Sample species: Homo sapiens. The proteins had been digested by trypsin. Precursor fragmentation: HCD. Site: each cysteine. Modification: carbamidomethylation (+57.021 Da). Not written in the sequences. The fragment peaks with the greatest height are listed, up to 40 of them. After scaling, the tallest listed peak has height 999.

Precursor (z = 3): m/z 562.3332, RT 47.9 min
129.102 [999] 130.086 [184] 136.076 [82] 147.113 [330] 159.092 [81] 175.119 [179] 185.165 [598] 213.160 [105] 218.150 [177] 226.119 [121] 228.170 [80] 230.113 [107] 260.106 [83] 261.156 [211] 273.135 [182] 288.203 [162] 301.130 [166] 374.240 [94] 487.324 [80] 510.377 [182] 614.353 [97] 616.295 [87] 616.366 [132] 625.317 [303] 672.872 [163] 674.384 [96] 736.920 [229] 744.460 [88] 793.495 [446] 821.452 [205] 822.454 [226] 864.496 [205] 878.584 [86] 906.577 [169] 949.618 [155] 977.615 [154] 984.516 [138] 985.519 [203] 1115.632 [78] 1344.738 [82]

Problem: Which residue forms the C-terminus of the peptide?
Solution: Lysine, K.

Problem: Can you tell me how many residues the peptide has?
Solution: The peptide is 14 residues long.

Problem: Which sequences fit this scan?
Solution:
* IVKTQEELKELLNK (99%)

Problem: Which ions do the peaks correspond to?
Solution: 147.113: y1, 261.156: y2, 374.240: y3, 487.324: y4, 616.366: y5, 744.460: y6, 1115.632: y9, 1344.738: y11, 672.872: y11^2+, 736.920: y12^2+, 213.160: b2, 129.102: y1-H2O, 130.086: y1-NH3, 185.165: a2

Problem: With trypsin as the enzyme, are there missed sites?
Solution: The peptide has 2, after K3 and K9.

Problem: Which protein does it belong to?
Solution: Lysine-specific histone demethylase 1A (KDM1A, O60341), residues 434 to 447.